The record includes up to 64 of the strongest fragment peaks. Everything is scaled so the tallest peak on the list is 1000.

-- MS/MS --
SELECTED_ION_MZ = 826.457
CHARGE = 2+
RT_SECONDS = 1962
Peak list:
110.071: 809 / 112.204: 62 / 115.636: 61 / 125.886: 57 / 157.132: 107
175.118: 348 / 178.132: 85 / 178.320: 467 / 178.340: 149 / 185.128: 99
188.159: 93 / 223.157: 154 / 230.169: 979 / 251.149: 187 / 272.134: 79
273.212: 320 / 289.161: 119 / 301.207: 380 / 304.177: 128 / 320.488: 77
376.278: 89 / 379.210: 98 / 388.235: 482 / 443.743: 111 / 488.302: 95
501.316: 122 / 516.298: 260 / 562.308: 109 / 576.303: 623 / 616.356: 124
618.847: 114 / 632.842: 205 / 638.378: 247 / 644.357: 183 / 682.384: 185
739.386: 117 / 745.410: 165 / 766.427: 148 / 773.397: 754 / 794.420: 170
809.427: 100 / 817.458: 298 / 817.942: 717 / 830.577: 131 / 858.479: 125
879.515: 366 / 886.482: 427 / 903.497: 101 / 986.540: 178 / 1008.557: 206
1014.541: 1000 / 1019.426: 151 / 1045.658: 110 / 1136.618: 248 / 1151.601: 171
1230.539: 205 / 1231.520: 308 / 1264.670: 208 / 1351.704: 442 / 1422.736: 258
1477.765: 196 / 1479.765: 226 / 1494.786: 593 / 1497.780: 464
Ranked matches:
- [TMT6plex]-ASQQEIQHIVNR (prob. 99%)
Share of listed intensity explained: 67% | Cleavages seen: 11 of 11 | From protein: CCR4-NOT transcription complex subunit 1 (CNOT1, A5YKK6) | Position in protein: 27-38 | Organism: Homo sapiens | Observed mass: 1650.899 Da
Peak assignments: 1014.541 [b7], 230.169 [cleaved tag], 110.071 [immonium H], 773.397 [b5], 817.942 [precursor-NH3++], 576.303 [b8++], 388.235 [b2], 1351.704 [y11], 886.482 [b6], 301.207 [b1], 879.515 [y7], 175.118 [y1], 273.212 [a1], 817.458 [precursor-H2O++], 516.298 [b3], 1136.618 [y9], 638.378 [y5], 1008.557 [y8], 632.842 [b9++], 251.149 [int HI], 682.384 [b10++], 644.357 [b4], 986.540 [a7], 1151.601 [b8], 223.157 [int HI-CO], 766.427 [y6], 616.356 [a4], 501.316 [y4], 289.161 [y2], 379.210 [int IQH], 488.302 [a3], 272.134 [y2-NH3]

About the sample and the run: Source organism: Homo sapiens. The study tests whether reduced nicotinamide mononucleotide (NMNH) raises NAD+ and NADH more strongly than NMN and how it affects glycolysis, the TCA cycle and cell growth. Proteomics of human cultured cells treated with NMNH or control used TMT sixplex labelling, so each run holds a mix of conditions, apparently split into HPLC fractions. The sample: material: cultured cells. Peptides were generated by digestion with trypsin. MS instrument: Orbitrap Fusion Lumos | fragmentation: HCD.